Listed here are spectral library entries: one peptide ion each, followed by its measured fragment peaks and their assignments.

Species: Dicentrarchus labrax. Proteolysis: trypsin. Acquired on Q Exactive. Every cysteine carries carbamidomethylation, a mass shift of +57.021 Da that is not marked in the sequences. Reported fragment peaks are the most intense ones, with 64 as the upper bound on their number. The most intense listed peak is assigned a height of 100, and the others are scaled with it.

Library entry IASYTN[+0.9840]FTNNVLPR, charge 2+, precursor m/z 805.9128
(120.081 47) (immonium F)
(129.102 18)
(130.086 10)
(136.076 48) (immonium Y)
(143.118 5)
(145.097 10)
(147.113 17)
(157.134 36) (a2)
(159.076 7) (internal-AS)
(165.102 6)
(171.113 5)
(172.072 7)
(173.092 8)
(175.119 20) (y1)
(185.129 50) (b2)
(186.087 6)
(187.144 5)
(213.160 5) (internal-VL)
(215.139 7)
(217.082 8) (internal-TN[+0.9840])
(221.129 11)
(223.107 39) (internal-SY-CO)
(227.103 5)
(227.139 6)
(235.108 7)
(237.123 6) (internal-YT-CO)
(243.109 7)
(251.103 15) (internal-SY)
(254.150 26) (b3-H2O)
(262.118 6)
(265.118 8) (internal-YT)
(272.158 22) (b3)
(272.173 56) (y2)
(276.134 8)
(283.346 5)
(304.129 7)
(334.140 9) (internal-SYT-H2O)
(343.234 7)
(346.140 6) (internal-TN[+0.9840]F-H2O)
(352.150 10) (internal-SYT)
(355.197 5)
(364.149 5) (internal-TN[+0.9840]F)
(385.256 34) (y3)
(389.219 11)
(405.177 15)
(484.324 11) (y4)
(598.365 11) (y5)
(678.384 6)
(704.849 5) (y12-H2O++)
(712.409 25) (y6)
(740.323 5)
(813.458 71) (y7)
(845.905 6)
(902.459 5)
(910.434 6)
(960.525 61) (y8)
(1029.557 5)
(1058.527 11) (y9-NH3)
(1075.553 100) (y9)
(1158.590 8) (y10-H2O)
(1176.601 73) (y10)
(1339.667 12)
(1426.696 20) (y12)
(1497.742 7) (y13)
Conf.: 0.99